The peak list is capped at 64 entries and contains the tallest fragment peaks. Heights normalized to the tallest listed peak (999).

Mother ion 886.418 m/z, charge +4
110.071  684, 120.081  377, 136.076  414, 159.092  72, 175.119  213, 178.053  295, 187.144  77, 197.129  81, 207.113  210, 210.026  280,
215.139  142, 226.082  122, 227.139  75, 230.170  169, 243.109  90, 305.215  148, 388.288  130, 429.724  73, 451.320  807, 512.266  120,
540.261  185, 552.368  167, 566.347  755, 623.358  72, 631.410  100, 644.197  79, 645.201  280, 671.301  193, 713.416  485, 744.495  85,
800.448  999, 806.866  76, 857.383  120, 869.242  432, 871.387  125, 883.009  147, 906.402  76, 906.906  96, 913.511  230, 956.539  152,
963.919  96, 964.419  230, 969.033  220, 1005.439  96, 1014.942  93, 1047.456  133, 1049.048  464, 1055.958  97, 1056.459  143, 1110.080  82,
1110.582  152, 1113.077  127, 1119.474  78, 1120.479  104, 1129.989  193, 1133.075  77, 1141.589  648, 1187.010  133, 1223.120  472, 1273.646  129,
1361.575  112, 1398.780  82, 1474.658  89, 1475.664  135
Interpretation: MTVAHMWFDNQIHEADTTENQSGVSFDK[+304.2071]
Confidence in the match: fairly confident, 90%
PTMs: a TMTpro tag on K28 | Formula: C147[13C]7H229N39[15N]2O51S2 | Intensity explained: 46% | Backbone bonds with an ion: 13 of 27 | Protein match: Sodium/potassium-transporting ATPase subunit alpha-1 (Atp1a1, Q8VDN2) | Location: 386-413 | Protein's organism: Mus musculus | Residues the ladder does not order: M1-H5, F8-D9, N10-Q11, H13-A15, T17-S22, G23-V24
Peak annotations:
immonium H	110.071
immonium F	120.081
immonium W	159.092
internal-NQ	243.109
cleaved tag	305.215
y1	451.320
a5	512.266
b5	540.261
y2	566.347
b6	671.301
y3	713.416
y4	800.448
b7	857.383
b15++	906.402
b15++ isotope	906.906
y6	956.539
b16++	963.919
b17-H2O++	1005.439
b18-H2O++	1055.958
b18-NH3++	1056.459
b9	1119.474
b19-H2O++	1120.479
b11	1361.575
b12	1474.658
b12 isotope	1475.664

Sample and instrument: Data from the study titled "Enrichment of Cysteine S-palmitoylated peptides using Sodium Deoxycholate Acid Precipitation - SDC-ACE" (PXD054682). Species listed for the study: Acyrthosiphon pisum and Mus musculus. The digesting enzyme was trypsin. The data were collected using HCD fragmentation.